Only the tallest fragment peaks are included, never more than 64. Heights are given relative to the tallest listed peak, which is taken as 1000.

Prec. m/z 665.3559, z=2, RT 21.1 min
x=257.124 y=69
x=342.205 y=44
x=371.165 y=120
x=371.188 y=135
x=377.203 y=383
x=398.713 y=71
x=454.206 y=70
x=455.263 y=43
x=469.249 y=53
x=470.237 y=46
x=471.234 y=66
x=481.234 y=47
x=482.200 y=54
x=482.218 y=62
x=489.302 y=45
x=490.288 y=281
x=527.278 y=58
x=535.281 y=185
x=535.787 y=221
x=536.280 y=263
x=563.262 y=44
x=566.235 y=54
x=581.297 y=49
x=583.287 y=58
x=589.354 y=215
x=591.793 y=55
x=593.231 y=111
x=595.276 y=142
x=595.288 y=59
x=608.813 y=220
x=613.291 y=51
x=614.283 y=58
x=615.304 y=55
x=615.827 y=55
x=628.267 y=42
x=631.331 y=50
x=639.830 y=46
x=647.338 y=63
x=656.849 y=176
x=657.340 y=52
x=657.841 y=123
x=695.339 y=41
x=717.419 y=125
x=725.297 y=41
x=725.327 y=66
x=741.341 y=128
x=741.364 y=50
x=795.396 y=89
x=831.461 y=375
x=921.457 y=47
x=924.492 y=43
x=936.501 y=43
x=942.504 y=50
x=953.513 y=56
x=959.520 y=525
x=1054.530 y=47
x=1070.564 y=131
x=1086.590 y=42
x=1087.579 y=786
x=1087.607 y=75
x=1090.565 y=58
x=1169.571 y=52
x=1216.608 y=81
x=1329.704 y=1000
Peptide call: LEQQNQVLETK
How sure: 99%
Other contenders: nothing close
Mods: none
Elemental formula: C56H96N16O21
Theoretical neutral mass: 1328.6936 Da
Matched intensity: 70%
Cleavage: one end was not made by the enzyme
Ions assigned: QQ internal (257.124), VLE internal (342.205), QQN internal (371.165), b(3)+ (371.188), y(3)+ (377.203), NQVL internal (455.263), QNQV internal (470.237), b(4)-H2O+ (481.234), b(4)-NH3+ (482.218), y(4)+ (490.288), y(9)-H2O++ (535.281), y(9)-NH3++ (535.787), y(5)+ (589.354), b(5)-H2O+ (595.288), y(10)++ (608.813), b(5)+ (613.291), precursor-NH3++ (656.849), y(6)+ (717.419), b(6)+ (741.341), y(7)+ (831.461), y(8)-NH3+ (942.504), b(8)+ (953.513), y(8)+ (959.520), y(9)-NH3+ (1070.564), y(9)+ (1087.579), y(10)+ (1216.608), precursor+ (1329.704)

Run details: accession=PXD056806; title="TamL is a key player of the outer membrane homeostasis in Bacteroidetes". Sample origin: Flavobacterium johnsoniae. The sample: medium: CYE medium. Enzymatic digestion was performed using trypsin. The instrument was timsTOF Pro.